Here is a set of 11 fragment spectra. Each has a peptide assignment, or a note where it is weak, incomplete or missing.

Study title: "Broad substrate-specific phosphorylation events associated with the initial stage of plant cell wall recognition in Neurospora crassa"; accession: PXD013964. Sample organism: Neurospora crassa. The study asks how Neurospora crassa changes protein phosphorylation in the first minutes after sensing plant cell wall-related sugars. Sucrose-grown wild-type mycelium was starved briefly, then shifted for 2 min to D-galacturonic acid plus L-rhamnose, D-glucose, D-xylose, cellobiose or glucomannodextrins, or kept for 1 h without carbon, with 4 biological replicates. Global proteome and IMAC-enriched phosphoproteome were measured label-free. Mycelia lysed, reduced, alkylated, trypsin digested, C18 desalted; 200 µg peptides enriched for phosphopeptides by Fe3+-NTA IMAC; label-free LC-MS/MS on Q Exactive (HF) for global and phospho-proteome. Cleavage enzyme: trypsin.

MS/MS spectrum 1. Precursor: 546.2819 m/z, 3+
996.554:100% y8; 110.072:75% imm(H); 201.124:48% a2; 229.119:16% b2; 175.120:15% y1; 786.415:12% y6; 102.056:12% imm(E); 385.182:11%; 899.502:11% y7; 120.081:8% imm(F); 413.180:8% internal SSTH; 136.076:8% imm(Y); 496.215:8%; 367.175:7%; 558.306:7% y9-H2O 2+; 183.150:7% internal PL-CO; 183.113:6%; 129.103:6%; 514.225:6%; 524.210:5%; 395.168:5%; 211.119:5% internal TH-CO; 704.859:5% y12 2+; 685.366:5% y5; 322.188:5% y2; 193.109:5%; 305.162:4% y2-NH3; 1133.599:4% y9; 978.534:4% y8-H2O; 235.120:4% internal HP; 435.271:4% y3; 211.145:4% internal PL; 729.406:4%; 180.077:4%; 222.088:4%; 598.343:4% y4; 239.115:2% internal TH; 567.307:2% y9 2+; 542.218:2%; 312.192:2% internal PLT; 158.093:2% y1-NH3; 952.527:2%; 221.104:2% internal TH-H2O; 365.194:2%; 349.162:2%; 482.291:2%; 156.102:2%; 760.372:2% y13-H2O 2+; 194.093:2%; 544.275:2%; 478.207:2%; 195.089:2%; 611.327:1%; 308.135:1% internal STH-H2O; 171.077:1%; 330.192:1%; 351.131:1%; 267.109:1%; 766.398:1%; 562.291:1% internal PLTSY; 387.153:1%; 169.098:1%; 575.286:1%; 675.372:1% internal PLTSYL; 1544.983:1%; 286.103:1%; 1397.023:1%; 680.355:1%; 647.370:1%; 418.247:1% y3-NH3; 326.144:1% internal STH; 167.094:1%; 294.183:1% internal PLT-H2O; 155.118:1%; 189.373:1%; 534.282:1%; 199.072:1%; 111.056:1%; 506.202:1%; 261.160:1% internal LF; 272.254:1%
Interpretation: VESSTHPLTSYLFR, 99%
Calculated monoisotopic mass: 1635.8257 Da
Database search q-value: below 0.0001
Organism: Neurospora crassa
Measured neutral mass: 1635.824 Da
Order not fixed by the main ion series: V1-E2, S3-T5

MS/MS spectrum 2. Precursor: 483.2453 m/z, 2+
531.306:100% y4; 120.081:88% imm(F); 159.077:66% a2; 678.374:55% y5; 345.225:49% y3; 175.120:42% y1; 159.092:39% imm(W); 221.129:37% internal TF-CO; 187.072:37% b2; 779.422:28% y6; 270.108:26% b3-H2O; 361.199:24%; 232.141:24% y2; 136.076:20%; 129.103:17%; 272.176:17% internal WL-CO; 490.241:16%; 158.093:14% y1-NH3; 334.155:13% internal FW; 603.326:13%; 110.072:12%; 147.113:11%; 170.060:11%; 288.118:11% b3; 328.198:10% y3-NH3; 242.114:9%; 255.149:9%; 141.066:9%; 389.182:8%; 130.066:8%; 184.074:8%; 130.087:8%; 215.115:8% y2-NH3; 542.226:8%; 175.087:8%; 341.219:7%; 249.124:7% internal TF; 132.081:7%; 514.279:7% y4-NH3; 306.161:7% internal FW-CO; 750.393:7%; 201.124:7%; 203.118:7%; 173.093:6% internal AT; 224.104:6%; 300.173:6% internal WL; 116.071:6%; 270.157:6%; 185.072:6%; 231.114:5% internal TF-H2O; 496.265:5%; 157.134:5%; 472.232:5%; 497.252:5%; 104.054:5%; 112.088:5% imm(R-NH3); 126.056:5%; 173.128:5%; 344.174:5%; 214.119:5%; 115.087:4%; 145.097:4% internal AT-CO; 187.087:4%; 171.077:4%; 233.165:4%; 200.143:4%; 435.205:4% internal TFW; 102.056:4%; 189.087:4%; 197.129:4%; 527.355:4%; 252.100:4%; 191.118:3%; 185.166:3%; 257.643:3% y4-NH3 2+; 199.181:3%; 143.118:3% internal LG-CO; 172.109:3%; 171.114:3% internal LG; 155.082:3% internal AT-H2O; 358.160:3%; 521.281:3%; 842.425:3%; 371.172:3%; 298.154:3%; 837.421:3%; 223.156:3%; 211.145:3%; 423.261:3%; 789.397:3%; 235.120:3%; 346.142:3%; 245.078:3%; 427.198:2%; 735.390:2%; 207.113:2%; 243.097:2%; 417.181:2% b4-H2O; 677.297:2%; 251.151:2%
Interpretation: DATFWLGR, 99%
Calculated monoisotopic mass: 964.4767 Da
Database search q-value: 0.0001
Organism: Neurospora crassa
Measured neutral mass: 964.476 Da
Order not fixed by the main ion series: D1-A2

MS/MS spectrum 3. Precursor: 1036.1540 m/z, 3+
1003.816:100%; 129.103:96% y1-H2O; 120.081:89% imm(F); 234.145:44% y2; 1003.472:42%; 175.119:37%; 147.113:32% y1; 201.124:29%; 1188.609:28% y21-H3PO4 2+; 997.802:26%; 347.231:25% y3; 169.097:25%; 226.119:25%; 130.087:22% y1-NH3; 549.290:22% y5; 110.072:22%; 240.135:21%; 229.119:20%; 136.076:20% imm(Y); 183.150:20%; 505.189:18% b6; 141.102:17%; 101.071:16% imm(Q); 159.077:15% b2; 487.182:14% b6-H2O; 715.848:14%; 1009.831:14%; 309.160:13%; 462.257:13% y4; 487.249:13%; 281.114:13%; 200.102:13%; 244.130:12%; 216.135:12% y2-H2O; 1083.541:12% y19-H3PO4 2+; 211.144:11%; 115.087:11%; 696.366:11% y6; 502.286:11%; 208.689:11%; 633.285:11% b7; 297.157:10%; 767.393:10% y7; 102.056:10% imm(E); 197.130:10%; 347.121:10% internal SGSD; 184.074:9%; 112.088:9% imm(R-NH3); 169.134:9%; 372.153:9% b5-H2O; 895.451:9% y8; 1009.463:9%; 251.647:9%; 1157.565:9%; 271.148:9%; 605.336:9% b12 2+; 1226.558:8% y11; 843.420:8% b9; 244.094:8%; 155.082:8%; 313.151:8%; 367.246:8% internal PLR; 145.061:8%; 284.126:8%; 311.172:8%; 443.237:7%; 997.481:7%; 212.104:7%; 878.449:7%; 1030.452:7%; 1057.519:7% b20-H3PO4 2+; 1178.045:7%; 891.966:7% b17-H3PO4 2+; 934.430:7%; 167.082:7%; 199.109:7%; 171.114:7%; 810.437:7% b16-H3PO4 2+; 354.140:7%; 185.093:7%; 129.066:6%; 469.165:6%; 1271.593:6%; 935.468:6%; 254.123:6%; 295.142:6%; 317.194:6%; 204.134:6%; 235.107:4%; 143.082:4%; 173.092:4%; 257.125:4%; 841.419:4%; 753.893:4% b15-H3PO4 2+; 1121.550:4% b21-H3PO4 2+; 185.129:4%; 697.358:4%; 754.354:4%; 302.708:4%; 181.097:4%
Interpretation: TGSGSDKPLPLRPMS(ph)LYSEDQAFSDLSK, 99%
Calculated monoisotopic mass: 3105.4366 Da
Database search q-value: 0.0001
Organism: Neurospora crassa
Measured neutral mass: 3105.440 Da
Order not fixed by the main ion series: T1-G2, S3-D6, P8-L9, P10-R12, P13-Y17, S18-D20

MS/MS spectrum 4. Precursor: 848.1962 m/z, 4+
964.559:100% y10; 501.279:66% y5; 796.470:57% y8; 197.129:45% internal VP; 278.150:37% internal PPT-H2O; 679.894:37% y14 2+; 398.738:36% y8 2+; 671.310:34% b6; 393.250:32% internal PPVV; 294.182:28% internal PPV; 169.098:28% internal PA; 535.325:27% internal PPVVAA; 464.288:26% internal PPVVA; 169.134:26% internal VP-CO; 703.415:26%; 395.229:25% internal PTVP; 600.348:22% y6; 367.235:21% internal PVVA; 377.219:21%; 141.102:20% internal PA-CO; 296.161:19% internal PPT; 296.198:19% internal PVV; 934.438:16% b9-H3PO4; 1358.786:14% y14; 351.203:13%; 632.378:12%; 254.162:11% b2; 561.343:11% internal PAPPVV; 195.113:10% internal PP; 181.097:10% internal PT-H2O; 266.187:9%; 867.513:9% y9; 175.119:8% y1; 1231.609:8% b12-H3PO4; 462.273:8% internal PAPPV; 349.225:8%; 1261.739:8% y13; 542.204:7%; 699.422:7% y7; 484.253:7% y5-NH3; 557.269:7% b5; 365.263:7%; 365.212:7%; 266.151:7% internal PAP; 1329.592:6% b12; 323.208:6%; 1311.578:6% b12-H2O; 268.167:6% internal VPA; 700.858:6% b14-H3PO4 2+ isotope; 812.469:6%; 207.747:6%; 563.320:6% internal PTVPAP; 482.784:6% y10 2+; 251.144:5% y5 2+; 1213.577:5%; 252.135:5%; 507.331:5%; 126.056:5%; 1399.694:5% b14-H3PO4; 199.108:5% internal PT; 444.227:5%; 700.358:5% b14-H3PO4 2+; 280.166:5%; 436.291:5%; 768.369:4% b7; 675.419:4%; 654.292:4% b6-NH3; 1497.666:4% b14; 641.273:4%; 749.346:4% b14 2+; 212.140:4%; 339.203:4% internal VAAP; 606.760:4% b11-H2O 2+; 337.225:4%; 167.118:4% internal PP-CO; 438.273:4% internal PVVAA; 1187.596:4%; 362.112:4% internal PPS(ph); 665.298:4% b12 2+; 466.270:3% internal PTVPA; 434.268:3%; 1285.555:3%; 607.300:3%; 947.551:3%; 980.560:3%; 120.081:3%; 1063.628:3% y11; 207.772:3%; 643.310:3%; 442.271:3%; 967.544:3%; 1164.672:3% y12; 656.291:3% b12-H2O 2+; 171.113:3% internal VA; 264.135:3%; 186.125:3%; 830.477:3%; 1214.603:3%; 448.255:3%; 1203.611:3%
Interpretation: RPSSENPPS(ph)PTVPAPPVVAAPPTVPAPVVPASAR, 98%
Calculated monoisotopic mass: 3388.7544 Da
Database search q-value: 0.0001
Organism: Neurospora crassa
Measured neutral mass: 3388.756 Da
Order not fixed by the main ion series: R1-P2, S3-E5, P8-V12, P13-A14, P15-A20, P30-A33

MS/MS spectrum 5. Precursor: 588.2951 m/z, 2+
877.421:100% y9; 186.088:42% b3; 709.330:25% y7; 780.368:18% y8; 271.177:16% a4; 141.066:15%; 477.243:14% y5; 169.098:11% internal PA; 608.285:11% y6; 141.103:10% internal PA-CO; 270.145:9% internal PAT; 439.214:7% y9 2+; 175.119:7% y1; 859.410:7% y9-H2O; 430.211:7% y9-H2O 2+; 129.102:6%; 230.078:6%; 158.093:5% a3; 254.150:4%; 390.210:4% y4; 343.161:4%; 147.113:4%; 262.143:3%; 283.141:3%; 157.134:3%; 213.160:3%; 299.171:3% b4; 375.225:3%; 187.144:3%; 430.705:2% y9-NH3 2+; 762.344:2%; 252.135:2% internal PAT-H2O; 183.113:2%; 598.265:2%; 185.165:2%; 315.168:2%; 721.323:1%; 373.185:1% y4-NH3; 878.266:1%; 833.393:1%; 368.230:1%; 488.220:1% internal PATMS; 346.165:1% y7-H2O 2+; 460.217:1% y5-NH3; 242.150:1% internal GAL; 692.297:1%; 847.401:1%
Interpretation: GGALPATMSGASR, 99%
Calculated monoisotopic mass: 1174.5765 Da
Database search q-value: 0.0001
Organism: Neurospora crassa
Measured neutral mass: 1174.576 Da
Order not fixed by the main ion series: G1-A3, G10-S12

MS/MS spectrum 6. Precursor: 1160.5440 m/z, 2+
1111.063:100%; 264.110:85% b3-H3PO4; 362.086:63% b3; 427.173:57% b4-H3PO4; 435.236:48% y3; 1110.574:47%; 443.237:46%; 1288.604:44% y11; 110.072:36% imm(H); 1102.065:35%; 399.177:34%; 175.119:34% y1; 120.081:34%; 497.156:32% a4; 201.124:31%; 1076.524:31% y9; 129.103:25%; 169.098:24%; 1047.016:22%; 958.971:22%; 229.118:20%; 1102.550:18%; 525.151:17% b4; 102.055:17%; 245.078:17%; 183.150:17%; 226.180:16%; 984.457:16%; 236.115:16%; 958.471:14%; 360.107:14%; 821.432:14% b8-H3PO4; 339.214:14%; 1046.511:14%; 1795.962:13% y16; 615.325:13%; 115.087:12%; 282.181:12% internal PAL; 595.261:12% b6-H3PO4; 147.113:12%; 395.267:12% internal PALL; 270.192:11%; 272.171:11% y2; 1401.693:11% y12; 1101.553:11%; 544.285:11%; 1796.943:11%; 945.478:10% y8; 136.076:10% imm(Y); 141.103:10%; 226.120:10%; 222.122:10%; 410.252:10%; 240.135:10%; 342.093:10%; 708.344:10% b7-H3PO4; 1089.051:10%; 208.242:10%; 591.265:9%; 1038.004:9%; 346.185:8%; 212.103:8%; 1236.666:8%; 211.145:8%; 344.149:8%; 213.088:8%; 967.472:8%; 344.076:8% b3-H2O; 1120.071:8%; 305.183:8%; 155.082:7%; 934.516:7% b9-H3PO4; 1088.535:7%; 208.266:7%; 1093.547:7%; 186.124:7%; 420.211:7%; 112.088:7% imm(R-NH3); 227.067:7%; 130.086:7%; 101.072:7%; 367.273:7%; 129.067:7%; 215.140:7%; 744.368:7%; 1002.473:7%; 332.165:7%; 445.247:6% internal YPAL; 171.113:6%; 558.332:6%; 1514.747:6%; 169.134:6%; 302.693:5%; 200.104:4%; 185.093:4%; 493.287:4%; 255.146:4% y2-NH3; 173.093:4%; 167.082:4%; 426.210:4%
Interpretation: S(ph)GHYPALLIPDMPNLADYPR, 99%
Calculated monoisotopic mass: 2319.0759 Da
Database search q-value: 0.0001
Organism: Neurospora crassa
Measured neutral mass: 2319.073 Da
Order not fixed by the main ion series: S1-H3, P5-L8, P10-D11, P13-D17

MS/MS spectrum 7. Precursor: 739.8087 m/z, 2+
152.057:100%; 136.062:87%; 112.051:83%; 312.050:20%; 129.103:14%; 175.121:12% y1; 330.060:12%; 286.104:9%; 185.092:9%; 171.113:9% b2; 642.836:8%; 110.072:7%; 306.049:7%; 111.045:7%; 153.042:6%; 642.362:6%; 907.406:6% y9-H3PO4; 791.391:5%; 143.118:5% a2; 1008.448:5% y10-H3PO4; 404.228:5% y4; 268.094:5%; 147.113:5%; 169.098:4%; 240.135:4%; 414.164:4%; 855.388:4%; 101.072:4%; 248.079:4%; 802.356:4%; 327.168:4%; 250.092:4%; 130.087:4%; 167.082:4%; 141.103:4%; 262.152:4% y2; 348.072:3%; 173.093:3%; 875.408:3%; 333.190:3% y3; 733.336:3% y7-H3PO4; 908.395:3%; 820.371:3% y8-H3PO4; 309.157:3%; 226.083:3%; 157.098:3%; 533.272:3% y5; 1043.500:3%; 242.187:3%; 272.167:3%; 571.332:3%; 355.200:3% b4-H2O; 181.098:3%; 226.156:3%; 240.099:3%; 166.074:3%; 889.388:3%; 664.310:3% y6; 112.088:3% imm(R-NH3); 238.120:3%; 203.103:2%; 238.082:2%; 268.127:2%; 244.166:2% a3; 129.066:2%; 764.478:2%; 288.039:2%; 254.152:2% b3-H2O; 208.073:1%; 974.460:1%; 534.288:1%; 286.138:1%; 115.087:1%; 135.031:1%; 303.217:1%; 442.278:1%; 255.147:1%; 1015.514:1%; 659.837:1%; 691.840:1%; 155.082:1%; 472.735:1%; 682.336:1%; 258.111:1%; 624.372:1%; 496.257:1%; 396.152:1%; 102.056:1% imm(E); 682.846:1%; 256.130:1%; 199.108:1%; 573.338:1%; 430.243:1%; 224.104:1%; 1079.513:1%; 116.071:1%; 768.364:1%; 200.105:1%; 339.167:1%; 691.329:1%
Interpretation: VATTTSSS(ph)MEAASR, 40%; or VATTTSS(ph)SMEAASR, 25%; or VATTTS(ph)SSMEAASR, 20%
Organism: Neurospora crassa
Measured neutral mass: 1477.603 Da

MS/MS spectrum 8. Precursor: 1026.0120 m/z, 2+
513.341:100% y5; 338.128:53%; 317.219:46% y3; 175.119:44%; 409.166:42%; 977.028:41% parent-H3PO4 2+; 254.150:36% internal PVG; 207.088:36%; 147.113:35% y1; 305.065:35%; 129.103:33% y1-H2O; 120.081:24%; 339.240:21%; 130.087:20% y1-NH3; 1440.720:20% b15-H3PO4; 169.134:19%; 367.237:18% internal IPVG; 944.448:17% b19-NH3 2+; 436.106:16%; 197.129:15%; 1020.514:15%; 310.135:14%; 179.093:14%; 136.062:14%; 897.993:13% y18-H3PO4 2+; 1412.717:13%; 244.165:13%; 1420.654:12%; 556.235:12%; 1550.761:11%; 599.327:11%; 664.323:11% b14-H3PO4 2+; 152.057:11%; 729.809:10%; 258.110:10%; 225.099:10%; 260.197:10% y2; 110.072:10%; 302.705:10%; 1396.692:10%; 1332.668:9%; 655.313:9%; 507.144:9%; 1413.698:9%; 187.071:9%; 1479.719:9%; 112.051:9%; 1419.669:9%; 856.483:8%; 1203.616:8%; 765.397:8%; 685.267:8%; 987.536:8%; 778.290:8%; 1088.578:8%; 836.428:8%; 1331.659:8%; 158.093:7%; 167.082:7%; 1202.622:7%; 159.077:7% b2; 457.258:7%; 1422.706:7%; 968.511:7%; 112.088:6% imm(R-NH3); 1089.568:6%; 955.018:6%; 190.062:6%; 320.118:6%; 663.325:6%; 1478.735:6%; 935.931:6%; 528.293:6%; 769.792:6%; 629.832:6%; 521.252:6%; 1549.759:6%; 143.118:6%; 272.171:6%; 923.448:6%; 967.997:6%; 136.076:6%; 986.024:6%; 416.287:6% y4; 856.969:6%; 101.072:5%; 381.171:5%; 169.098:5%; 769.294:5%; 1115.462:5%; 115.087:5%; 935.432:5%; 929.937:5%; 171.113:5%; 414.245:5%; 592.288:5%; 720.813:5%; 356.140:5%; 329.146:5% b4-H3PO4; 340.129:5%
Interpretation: TGT(ph)SGTGENRPVSTIPVGLK, 35%; or TGTSGTGENRPVS(ph)TIPVGLK, 25%; or TGTS(ph)GTGENRPVSTIPVGLK, 15%; or TGTSGTGENRPVST(ph)IPVGLK, 10%
Measured neutral mass: 2050.009 Da

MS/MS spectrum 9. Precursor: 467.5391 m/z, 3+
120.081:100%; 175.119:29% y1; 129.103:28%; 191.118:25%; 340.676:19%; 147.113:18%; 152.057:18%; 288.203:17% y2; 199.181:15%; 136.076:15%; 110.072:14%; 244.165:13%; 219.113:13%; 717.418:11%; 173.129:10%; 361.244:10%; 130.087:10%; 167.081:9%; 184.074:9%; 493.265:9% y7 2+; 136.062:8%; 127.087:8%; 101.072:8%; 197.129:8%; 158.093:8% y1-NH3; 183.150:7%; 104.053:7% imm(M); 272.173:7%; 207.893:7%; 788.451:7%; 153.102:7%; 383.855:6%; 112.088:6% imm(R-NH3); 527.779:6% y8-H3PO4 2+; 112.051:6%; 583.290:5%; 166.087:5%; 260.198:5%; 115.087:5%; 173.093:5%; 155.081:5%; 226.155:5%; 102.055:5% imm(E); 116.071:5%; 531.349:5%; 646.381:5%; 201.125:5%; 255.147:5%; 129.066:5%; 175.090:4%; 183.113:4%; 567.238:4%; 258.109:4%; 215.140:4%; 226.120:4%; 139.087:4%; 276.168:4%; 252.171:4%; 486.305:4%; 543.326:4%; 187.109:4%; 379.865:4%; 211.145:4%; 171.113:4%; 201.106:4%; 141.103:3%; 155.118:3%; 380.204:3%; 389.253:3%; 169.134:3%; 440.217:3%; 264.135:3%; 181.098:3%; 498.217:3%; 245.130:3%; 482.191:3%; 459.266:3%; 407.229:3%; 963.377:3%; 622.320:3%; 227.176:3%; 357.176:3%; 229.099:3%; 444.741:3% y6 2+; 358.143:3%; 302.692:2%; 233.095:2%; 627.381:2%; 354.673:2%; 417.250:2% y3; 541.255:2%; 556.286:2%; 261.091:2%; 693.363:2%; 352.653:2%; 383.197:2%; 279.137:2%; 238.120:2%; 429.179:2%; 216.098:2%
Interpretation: M(ox)TS(ph)PERWEIR, 85%
Calculated monoisotopic mass: 1399.5956 Da
Organism: Neurospora crassa
Measured neutral mass: 1399.595 Da
Order not fixed by the main ion series: M1-S3, E5-W7

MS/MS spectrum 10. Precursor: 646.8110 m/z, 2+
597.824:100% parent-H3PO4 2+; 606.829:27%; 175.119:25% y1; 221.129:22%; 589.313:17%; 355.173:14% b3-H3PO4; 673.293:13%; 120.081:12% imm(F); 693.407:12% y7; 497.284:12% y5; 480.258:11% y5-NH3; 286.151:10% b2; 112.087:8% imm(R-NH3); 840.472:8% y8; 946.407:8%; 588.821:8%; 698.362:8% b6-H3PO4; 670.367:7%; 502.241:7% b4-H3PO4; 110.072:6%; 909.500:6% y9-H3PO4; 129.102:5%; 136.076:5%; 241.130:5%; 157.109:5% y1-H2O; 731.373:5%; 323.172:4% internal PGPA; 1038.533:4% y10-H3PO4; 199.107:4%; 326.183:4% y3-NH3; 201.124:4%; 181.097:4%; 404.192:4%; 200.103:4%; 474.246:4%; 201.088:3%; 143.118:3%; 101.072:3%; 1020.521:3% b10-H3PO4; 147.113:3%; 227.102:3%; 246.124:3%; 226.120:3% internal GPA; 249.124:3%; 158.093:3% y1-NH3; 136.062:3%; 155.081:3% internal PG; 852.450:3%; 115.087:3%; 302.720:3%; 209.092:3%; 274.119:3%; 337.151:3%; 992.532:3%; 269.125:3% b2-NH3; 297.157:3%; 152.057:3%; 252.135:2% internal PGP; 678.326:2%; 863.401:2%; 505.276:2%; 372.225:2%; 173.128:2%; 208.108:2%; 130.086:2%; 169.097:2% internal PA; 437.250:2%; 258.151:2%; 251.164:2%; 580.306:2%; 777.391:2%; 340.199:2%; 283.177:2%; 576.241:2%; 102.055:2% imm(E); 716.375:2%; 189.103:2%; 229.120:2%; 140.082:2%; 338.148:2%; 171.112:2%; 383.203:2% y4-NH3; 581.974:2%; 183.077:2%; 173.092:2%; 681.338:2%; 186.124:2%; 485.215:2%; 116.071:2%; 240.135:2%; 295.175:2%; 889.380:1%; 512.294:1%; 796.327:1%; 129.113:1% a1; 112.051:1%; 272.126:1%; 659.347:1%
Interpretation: RES(ph)FPVPGPAR, 99%
Calculated monoisotopic mass: 1291.6074 Da
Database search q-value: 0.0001
Organism: Neurospora crassa
Measured neutral mass: 1291.607 Da
Order not fixed by the main ion series: R1-E2, P5-V6, P7-A10

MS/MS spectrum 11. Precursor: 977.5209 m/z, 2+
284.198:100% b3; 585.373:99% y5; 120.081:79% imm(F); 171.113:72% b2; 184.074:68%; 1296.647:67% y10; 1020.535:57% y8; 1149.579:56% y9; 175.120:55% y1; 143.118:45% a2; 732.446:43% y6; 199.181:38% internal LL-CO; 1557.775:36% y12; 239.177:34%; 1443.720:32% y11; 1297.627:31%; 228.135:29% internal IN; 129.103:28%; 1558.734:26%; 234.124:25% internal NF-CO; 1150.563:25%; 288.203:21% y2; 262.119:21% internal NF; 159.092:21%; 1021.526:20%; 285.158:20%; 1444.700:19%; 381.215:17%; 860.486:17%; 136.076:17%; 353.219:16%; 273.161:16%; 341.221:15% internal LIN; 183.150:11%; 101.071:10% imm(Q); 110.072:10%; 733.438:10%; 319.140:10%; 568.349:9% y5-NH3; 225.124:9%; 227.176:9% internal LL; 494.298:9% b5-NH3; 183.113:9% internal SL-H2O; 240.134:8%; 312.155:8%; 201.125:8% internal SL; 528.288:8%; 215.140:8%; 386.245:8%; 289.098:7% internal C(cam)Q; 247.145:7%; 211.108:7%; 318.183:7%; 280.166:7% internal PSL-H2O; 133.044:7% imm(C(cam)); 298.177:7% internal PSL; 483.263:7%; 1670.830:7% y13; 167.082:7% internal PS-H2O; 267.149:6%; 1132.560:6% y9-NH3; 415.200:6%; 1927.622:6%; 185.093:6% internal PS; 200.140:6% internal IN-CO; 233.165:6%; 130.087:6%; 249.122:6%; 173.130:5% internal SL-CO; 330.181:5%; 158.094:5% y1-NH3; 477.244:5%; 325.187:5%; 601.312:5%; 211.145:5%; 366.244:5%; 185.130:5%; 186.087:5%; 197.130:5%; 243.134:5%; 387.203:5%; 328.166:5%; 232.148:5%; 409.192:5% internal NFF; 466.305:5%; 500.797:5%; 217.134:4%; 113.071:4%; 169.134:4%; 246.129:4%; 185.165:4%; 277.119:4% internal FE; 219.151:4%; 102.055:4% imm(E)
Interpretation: GLLINFFEC(cam)QFPSLLR, 99%
Calculated monoisotopic mass: 1953.0182 Da
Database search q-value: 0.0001
Organism: Neurospora crassa
Measured neutral mass: 1953.027 Da
Order not fixed by the main ion series: G1-L2, C9-Q10, P12-L14